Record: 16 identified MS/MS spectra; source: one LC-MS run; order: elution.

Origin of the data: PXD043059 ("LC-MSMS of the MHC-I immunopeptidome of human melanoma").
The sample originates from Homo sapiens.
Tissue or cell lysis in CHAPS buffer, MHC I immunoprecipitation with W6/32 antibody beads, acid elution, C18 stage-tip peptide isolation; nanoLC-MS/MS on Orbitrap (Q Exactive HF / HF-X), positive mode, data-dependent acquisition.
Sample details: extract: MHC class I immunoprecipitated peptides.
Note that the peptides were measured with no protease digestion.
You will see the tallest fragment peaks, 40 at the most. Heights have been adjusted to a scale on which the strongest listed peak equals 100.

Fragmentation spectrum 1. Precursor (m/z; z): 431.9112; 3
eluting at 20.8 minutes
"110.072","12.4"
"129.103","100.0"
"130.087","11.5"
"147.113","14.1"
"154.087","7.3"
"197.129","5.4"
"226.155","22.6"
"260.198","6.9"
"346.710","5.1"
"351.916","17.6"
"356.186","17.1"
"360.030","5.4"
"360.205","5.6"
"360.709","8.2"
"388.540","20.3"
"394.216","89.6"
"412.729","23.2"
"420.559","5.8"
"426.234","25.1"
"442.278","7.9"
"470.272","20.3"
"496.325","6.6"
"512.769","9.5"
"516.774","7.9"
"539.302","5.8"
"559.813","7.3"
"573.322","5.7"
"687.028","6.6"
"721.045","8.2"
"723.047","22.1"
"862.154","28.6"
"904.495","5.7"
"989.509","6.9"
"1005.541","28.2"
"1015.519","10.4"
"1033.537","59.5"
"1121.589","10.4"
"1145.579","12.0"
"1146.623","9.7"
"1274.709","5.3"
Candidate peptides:
1) RLAEERHNRL [90%]
Mods: none | Calculated monoisotopic mass: 1292.7062 Da | Bond coverage: 3 of 9 | Neutral mass: 1292.712 Da | Order taken from the database: R1-L2, A3-E4, E5-R6, H7-L10
Fragment assignments: 110.072 imm. H, 412.729 y(6)^2, 426.234 prec-NH3^3, 442.278 a(4), 470.272 b(4), 512.769 y(8)^2, 539.302 y(4), 989.509 b(8)-NH3, 1145.579 b(9)-NH3

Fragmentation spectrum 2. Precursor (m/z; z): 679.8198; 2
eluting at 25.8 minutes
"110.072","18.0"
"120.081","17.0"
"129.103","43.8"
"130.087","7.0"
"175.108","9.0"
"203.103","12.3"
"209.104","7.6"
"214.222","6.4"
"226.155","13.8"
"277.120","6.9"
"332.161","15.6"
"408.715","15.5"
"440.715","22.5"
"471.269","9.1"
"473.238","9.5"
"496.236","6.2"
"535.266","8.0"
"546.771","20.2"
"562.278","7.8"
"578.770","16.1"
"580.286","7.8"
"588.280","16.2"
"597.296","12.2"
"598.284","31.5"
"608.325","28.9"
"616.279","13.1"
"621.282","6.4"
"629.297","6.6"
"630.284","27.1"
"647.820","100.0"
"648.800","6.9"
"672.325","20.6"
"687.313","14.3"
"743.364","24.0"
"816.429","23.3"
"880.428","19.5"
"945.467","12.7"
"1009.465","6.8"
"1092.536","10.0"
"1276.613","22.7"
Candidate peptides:
1) TTFEHAHNM[Oxidation]RV [99%]
Mods: oxidation on M9 | Calculated monoisotopic mass: 1357.6197 Da | Bond coverage: 8 of 10 | Neutral mass: 1357.625 Da | Order taken from the database: N8-R10
Fragment assignments: 110.072 imm. H, 120.081 imm. F, 175.108 a(2), 203.103 b(2), 332.161 b(3)-H2O, 408.715 y(7)-CH4SO^2, 440.715 y(7)^2, 471.269 y(4)-CH4SO, 496.236 y(8)-H2O^2, 535.266 y(4), 546.771 y(9)-CH4SO^2, 578.770 y(9)^2, 588.280 a(5), 597.296 y(10)-CH4SO^2, 608.325 y(5)-CH4SO, 616.279 b(5), 621.282 b(10)^2, 629.297 y(10)^2, 647.820 prec-CH4SO^2, 672.325 y(5), 687.313 b(6), 743.364 y(6), 816.429 y(7)-CH4SO, 880.428 y(7), 945.467 y(8)-CH4SO, 1009.465 y(8), 1092.536 y(9)-CH4SO

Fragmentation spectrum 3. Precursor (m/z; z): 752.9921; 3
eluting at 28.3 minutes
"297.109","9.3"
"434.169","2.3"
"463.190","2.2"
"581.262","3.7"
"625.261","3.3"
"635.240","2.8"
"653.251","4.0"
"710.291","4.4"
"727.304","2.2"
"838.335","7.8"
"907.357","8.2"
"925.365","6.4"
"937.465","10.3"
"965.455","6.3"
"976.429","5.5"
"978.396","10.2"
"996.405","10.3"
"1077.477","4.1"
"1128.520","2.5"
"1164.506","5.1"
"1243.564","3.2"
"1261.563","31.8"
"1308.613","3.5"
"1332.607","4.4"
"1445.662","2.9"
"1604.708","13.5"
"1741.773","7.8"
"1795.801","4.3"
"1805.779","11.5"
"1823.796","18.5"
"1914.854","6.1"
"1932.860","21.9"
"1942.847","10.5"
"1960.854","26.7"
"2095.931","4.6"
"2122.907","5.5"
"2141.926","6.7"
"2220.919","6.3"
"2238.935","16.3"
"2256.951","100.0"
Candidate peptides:
1) [Gln->pyro-Glu]-QSESTHGQSAPSTGGRQGSHYD [90%]
Mods: cyclisation to pyroglutamate on the N-terminus | Calculated monoisotopic mass: 2255.9428 Da | Bond coverage: 10 of 21 | Neutral mass: 2255.954 Da | Order taken from the database: Q1-T5, G7-Q8, G14-S19, Y21-D22
Fragment assignments: 297.109 y(2), 434.169 y(3), 463.190 b(9)^2, 625.261 a(6), 635.240 b(6)-H2O, 653.251 b(6), 838.335 b(8), 907.357 b(9)-H2O, 925.365 b(9), 976.429 y(9), 978.396 b(10)-H2O, 996.405 b(10), 1077.477 y(10), 1164.506 y(11), 1261.563 y(12), 1332.607 y(13), 1604.708 y(16), 1741.773 y(17), 1795.801 a(19), 1805.779 b(19)-H2O, 1823.796 b(19), 1932.860 a(20), 1942.847 b(20)-H2O, 1960.854 b(20), 2256.951 prec

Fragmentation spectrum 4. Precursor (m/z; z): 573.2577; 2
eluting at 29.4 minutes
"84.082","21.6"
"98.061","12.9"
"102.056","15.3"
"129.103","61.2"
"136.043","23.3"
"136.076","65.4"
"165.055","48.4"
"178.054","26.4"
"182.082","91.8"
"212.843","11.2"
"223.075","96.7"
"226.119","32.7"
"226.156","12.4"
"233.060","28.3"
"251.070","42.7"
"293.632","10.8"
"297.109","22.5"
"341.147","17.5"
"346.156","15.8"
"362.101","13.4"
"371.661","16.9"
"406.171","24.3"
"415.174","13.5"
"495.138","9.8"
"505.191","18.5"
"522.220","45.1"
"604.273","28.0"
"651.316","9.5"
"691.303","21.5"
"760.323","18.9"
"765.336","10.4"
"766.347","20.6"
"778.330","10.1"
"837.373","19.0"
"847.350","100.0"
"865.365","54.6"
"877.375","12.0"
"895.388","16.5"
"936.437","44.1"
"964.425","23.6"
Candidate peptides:
1) RSDSTGSSSVY [99%]
Mods: none | Calculated monoisotopic mass: 1144.4996 Da | Bond coverage: 5 of 10 | Neutral mass: 1144.501 Da | Order taken from the database: R1-G6
Fragment assignments: 136.076 imm. Y, 182.082 y(1), 293.632 b(6)-H2O^2, 346.156 b(7)^2, 604.273 b(6), 691.303 b(7), 760.323 b(8)-H2O, 778.330 b(8), 837.373 a(9), 847.350 b(9)-H2O, 865.365 b(9), 936.437 a(10), 964.425 b(10)

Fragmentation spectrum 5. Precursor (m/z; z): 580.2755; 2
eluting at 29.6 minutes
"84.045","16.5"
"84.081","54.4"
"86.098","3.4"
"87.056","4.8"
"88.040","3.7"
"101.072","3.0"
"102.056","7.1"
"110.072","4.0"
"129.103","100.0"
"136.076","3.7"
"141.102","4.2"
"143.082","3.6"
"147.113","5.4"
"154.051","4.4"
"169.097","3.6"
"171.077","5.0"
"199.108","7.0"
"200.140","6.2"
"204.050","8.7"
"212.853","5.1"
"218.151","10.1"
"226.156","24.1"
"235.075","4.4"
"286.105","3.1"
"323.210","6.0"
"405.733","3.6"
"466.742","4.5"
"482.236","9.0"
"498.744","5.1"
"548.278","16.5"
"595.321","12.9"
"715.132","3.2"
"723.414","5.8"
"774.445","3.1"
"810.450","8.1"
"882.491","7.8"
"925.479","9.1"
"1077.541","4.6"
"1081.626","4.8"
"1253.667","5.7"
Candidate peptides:
1) SM[Oxidation]DSKLSGRY [90%]
Mods: oxidation on M2 | Calculated monoisotopic mass: 1158.5339 Da | Bond coverage: 5 of 9 | Neutral mass: 1158.536 Da | Order taken from the database: S1-M2, S7-Y10
Fragment assignments: 84.081 imm. K-NH3, 86.098 imm. L/I, 88.040 imm. D, 136.076 imm. Y, 171.077 b(2)-CH4SO, 235.075 b(2), 286.105 b(3)-CH4SO, 405.733 y(7)^2, 482.236 y(4), 548.278 prec-CH4SO^2, 595.321 y(5), 723.414 y(6), 810.450 y(7), 925.479 y(8)

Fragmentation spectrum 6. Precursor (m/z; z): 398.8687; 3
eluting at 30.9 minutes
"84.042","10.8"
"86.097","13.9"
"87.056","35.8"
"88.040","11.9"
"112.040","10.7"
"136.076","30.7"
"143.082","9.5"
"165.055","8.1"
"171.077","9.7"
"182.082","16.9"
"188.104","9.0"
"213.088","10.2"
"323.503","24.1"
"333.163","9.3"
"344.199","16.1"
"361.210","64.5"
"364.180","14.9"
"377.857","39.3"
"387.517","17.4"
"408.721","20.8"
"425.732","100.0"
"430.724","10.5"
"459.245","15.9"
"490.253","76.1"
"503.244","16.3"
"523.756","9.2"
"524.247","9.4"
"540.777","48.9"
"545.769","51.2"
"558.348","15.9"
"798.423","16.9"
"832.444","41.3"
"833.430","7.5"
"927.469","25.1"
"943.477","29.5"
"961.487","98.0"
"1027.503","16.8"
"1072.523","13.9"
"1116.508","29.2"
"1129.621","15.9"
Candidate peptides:
1) NTEENRRLY [99%]
Mods: none | Calculated monoisotopic mass: 1193.5789 Da | Bond coverage: 5 of 8 | Neutral mass: 1193.584 Da | Order taken from the database: N5-L8
Fragment assignments: 86.097 imm. L/I, 87.056 a(1), 136.076 imm. Y, 182.082 y(1), 188.104 a(2), 361.210 y(5)^2, 425.732 y(6)^2, 490.253 y(7)^2, 540.777 y(8)^2, 832.444 y(6)-H2O, 833.430 y(6)-NH3, 961.487 y(7)-H2O

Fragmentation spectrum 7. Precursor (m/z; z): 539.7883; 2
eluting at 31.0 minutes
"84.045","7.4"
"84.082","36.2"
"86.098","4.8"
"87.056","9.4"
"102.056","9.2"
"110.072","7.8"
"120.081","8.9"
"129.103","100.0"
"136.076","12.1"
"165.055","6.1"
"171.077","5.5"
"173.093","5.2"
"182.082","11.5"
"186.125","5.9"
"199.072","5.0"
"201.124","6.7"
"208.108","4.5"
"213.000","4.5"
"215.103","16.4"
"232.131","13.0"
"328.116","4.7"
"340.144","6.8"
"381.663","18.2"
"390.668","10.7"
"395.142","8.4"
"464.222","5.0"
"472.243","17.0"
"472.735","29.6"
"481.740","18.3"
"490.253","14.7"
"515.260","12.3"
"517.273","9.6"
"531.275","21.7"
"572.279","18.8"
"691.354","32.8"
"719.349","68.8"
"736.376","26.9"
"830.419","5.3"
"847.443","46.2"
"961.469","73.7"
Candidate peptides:
1) RQTEGFKNV [99%]
Mods: none | Calculated monoisotopic mass: 1077.5567 Da | Bond coverage: 4 of 8 | Neutral mass: 1077.562 Da | Order taken from the database: R1-E4, N8-V9
Fragment assignments: 84.045 imm. E-H2O, 84.082 imm. K-NH3, 87.056 imm. N, 102.056 imm. E, 120.081 imm. F, 215.103 y(2)-NH3, 232.131 y(2), 472.243 b(8)-H2O^2, 472.735 b(8)-NH3^2, 515.260 b(4), 531.275 prec-NH3^2, 572.279 b(5), 691.354 a(6), 719.349 b(6), 830.419 b(7)-NH3, 847.443 b(7)

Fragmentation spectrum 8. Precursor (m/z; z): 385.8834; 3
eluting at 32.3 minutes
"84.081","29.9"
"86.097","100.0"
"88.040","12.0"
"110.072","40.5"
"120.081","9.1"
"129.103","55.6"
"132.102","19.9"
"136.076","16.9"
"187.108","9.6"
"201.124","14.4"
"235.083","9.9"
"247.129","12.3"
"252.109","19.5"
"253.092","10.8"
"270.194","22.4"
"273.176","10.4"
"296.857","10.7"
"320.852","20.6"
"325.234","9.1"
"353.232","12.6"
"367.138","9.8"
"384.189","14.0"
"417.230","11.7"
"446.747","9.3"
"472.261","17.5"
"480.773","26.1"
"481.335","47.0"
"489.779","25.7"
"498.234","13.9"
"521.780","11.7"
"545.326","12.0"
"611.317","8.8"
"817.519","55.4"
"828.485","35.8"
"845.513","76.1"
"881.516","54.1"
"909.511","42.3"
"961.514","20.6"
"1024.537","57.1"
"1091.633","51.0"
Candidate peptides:
1) RLM[Oxidation]KINHDL [99%]
Mods: oxidation on M3 | Calculated monoisotopic mass: 1154.6230 Da | Bond coverage: 7 of 8 | Neutral mass: 1154.628 Da | Order taken from the database: R1-L2
Fragment assignments: 84.081 imm. K-NH3, 86.097 imm. L/I, 88.040 imm. D, 110.072 imm. H, 132.102 y(1), 247.129 y(2), 270.194 b(2), 353.232 b(3)-CH4SO, 367.138 internal NHD, 384.189 y(3), 417.230 b(3), 446.747 b(7)-NH3^2, 498.234 y(4), 545.326 b(4), 611.317 y(5), 845.513 b(7)-CH4SO, 881.516 a(7), 909.511 b(7), 1024.537 b(8)

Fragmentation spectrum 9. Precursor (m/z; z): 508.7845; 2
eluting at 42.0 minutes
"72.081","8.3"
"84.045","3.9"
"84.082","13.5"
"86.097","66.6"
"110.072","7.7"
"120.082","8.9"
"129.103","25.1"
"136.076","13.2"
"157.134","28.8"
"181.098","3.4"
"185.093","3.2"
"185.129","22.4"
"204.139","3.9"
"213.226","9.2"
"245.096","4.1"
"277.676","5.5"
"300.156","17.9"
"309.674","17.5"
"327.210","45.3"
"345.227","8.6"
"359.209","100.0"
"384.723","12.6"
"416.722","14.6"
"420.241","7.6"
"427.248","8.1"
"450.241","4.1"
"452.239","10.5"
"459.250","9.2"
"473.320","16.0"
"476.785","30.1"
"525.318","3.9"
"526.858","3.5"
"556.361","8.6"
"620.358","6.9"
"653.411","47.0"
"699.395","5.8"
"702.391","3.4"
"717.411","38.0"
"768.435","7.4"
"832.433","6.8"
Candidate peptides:
1) LADPM[Oxidation]KARV [99%]
Mods: oxidation on M5 | Calculated monoisotopic mass: 1015.5485 Da | Bond coverage: 7 of 8 | Neutral mass: 1015.554 Da | Order taken from the database: A7-R8
Fragment assignments: 72.081 imm. V, 84.082 imm. K-NH3, 86.097 imm. L/I, 157.134 a(2), 185.129 b(2), 245.096 internal PM[Oxidation], 300.156 b(3), 327.210 y(6)-CH4SO^2, 345.227 y(3), 359.209 y(6)^2, 384.723 y(7)-CH4SO^2, 416.722 y(7)^2, 420.241 y(8)-CH4SO^2, 450.241 b(8)^2, 452.239 y(8)^2, 473.320 y(4), 476.785 prec-CH4SO^2, 556.361 y(5)-CH4SO, 620.358 y(5), 653.411 y(6)-CH4SO, 717.411 y(6), 768.435 y(7)-CH4SO, 832.433 y(7)

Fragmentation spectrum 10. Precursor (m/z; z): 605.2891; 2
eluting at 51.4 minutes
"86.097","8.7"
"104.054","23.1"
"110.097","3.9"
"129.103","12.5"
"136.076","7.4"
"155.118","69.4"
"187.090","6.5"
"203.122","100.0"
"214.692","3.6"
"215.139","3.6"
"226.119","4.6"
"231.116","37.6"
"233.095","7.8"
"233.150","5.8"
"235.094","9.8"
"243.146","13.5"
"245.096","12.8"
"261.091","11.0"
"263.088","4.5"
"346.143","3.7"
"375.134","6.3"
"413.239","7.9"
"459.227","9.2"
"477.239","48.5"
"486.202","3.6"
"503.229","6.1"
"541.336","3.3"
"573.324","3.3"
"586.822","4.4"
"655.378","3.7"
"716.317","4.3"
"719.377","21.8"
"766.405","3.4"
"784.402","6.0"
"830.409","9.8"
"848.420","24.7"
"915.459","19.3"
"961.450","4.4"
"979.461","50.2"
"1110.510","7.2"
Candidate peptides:
1) VMMENKPM[Oxidation]TL [99%]
Mods: oxidation on M8 | Calculated monoisotopic mass: 1208.5603 Da | Bond coverage: 6 of 9 | Neutral mass: 1208.564 Da | Order taken from the database: N5-K6, P7-M8, T9-L10
Fragment assignments: 86.097 imm. L/I, 104.054 imm. M, 203.122 a(2), 215.139 y(2)-H2O, 231.116 b(2), 233.095 internal ME-CO, 233.150 y(2), 235.094 internal MM-CO, 243.146 internal NK, 245.096 internal PM[Oxidation], 261.091 internal ME, 263.088 internal MM, 346.143 internal PM[Oxidation]T, 375.134 internal MEN, 413.239 y(4)-CH4SO, 459.227 y(4)-H2O, 477.239 y(4), 503.229 internal MENK, 541.336 y(5)-CH4SO, 655.378 y(6)-CH4SO, 716.317 b(6)-NH3, 719.377 y(6), 830.409 y(7)-H2O, 848.420 y(7), 915.459 y(8)-CH4SO, 961.450 y(8)-H2O, 979.461 y(8), 1110.510 y(9)

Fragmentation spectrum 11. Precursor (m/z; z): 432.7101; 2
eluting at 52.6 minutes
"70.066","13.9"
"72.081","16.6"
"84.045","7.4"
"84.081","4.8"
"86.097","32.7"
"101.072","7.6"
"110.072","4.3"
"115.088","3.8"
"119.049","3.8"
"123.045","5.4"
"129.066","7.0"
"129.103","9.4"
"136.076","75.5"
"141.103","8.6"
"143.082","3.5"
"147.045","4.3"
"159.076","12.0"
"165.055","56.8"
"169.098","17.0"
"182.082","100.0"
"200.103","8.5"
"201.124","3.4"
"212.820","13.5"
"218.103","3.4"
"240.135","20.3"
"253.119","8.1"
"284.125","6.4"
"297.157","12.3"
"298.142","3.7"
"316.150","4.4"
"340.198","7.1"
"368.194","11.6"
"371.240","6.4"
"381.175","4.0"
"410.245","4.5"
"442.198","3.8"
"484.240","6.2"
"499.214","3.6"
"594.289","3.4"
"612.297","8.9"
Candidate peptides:
1) LSDPAAGAY [98%]
Mods: none | Calculated monoisotopic mass: 863.4025 Da | Bond coverage: 5 of 8 | Neutral mass: 863.406 Da | Order taken from the database: L1-S2, P4-A5, A6-G7
Fragment assignments: 70.066 imm. P, 86.097 imm. L/I, 101.072 internal AG-CO, 115.088 internal AA-CO, 129.066 internal AG, 136.076 imm. Y, 141.103 internal PA-CO, 143.082 internal AA, 169.098 internal PA, 182.082 y(1), 200.103 internal AAG, 201.124 b(2), 240.135 internal PAA, 253.119 y(2), 284.125 internal DPA, 297.157 internal PAAG, 298.142 b(3)-H2O, 316.150 b(3), 368.194 internal PAAGA, 381.175 y(4), 484.240 b(5), 594.289 b(7)-H2O, 612.297 b(7)

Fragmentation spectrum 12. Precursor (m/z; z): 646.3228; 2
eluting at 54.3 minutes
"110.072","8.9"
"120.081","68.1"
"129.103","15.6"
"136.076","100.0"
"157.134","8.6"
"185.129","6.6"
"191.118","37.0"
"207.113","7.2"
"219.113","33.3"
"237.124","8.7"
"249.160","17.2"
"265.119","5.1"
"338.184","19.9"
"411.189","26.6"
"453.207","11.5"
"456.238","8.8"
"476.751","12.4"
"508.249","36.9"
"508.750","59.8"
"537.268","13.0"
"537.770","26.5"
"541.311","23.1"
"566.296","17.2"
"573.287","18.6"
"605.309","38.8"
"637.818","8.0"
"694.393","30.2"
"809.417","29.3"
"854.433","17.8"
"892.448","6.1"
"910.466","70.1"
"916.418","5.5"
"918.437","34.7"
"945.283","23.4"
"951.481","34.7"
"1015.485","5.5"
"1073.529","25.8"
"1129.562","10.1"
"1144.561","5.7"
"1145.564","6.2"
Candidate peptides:
1) FAYTDKIDRY [99%]
Mods: none | Calculated monoisotopic mass: 1290.6245 Da | Bond coverage: 8 of 9 | Neutral mass: 1290.631 Da | Order taken from the database: R9-Y10
Fragment assignments: 120.081 imm. F, 136.076 imm. Y, 191.118 a(2), 219.113 b(2), 237.124 internal YT-CO, 265.119 internal YT, 338.184 y(2), 453.207 y(3), 537.268 y(8)^2, 566.296 y(4), 694.393 y(5), 809.417 y(6), 892.448 y(7)-H2O, 910.466 y(7), 1073.529 y(8), 1144.561 y(9), 1145.564 y(9) iso1

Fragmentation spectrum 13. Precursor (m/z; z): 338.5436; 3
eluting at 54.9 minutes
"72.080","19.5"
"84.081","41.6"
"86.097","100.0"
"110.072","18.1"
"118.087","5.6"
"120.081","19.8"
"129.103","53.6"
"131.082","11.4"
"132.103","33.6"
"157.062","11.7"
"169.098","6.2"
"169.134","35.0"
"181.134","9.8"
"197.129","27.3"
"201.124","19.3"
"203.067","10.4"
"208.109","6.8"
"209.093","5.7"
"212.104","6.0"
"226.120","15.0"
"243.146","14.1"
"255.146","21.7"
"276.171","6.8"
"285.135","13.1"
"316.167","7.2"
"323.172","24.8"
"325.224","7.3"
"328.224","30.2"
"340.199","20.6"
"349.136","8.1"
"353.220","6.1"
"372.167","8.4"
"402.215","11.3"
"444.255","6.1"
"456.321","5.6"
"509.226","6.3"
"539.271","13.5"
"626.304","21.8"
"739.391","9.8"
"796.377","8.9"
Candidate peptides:
1) KNPAFKPVL [99%]
Mods: none | Calculated monoisotopic mass: 1012.6070 Da | Bond coverage: 5 of 8 | Neutral mass: 1012.609 Da | Order taken from the database: K1-N2, A4-F5, P7-V8
Fragment assignments: 72.080 imm. V, 84.081 imm. K-NH3, 86.097 imm. L/I, 120.081 imm. F, 132.103 y(1), 226.120 b(2)-NH3, 243.146 b(2), 316.167 internal PAF, 323.172 b(3)-NH3, 325.224 internal KPV, 328.224 y(3), 340.199 b(3), 456.321 y(4)
Probably mixed in: ASDLSHFHV, 3+, precursor 338.17. Ions: 118.087 y(1), 255.146 y(2), 402.215 y(3), 539.271 y(4), 626.304 y(5), 739.391 y(6)

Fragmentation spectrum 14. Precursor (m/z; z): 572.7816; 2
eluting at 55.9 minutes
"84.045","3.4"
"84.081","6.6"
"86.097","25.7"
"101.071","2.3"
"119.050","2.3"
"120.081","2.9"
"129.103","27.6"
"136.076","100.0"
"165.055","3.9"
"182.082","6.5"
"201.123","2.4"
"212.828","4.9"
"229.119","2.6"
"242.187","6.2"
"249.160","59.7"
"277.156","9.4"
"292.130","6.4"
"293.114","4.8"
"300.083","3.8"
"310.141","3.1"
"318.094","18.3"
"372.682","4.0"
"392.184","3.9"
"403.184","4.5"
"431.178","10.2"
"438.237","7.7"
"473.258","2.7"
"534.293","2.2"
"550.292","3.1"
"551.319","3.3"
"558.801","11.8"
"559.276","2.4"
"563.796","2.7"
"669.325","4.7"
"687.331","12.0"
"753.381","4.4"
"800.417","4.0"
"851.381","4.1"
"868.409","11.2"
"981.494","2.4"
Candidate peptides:
1) YLDSDLKQY [99%]
Mods: none | Calculated monoisotopic mass: 1143.5448 Da | Bond coverage: 7 of 8 | Neutral mass: 1143.549 Da | Order taken from the database: S4-D5
Fragment assignments: 84.045 imm. Q-NH3, 84.081 imm. K-NH3, 86.097 imm. L/I, 101.071 imm. Q, 136.076 imm. Y, 182.082 y(1), 201.123 internal LD-CO, 229.119 internal LD, 242.187 internal LK, 249.160 a(2), 277.156 b(2), 292.130 y(2)-H2O, 293.114 y(2)-NH3, 300.083 internal DSD-H2O, 310.141 y(2), 318.094 internal DSD, 392.184 b(3), 431.178 internal LDSD, 438.237 y(3), 534.293 y(4)-NH3, 551.319 y(4), 753.381 y(6), 851.381 y(7)-NH3, 868.409 y(7), 981.494 y(8)

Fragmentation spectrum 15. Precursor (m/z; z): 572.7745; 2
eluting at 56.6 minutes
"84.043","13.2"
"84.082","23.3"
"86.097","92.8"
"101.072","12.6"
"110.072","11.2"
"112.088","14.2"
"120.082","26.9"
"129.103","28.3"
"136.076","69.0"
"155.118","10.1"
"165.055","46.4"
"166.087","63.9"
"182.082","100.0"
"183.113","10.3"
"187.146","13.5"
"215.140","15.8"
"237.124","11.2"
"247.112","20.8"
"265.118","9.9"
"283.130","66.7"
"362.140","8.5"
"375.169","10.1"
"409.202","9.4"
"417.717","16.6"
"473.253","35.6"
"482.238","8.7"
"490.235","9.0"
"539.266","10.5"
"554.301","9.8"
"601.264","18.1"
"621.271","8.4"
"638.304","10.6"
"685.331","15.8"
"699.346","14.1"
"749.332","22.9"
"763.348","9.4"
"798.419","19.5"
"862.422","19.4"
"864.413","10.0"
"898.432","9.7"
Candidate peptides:
1) VM[Oxidation]DKMQLTY [99%]
Mods: oxidation on M2 | Calculated monoisotopic mass: 1143.5304 Da | Bond coverage: 7 of 8 | Neutral mass: 1143.534 Da | Order taken from the database: V1-M2
Fragment assignments: 84.043 imm. Q-NH3, 84.082 imm. K-NH3, 86.097 imm. L/I, 101.072 imm. Q, 136.076 imm. Y, 182.082 y(1), 183.113 b(2)-CH4SO, 187.146 internal LT-CO, 215.140 internal LT, 247.112 b(2), 265.118 y(2)-H2O, 283.130 y(2), 362.140 b(3), 375.169 b(6)^2, 482.238 b(8)^2, 490.235 b(4), 621.271 b(5), 749.332 b(6), 798.419 b(7)-CH4SO, 862.422 b(7), 898.432 y(7)

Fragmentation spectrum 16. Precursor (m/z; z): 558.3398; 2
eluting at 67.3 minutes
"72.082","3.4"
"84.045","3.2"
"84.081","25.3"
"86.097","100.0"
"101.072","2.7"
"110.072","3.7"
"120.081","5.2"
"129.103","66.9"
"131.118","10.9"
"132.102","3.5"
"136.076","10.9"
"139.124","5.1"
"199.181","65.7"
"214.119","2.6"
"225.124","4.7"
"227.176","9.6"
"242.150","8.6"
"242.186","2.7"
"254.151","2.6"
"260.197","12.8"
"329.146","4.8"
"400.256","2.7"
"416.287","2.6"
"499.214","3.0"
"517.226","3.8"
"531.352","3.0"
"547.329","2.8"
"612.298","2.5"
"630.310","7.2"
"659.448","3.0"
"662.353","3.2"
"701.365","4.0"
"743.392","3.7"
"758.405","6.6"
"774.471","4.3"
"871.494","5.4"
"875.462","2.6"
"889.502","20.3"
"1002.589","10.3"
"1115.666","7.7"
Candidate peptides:
1) LIDDKGTIKL [99%]
Mods: none | Calculated monoisotopic mass: 1114.6598 Da | Bond coverage: 8 of 9 | Neutral mass: 1114.665 Da | Order taken from the database: G6-T7
Fragment assignments: 84.081 imm. K-NH3, 86.097 imm. L/I, 132.102 y(1), 199.181 a(2), 227.176 b(2), 242.186 y(2)-H2O, 260.197 y(2), 400.256 internal KGTI, 531.352 y(5), 659.448 y(6), 743.392 b(7), 774.471 y(7), 871.494 y(8)-H2O, 889.502 y(8), 1002.589 y(9), 1115.666 prec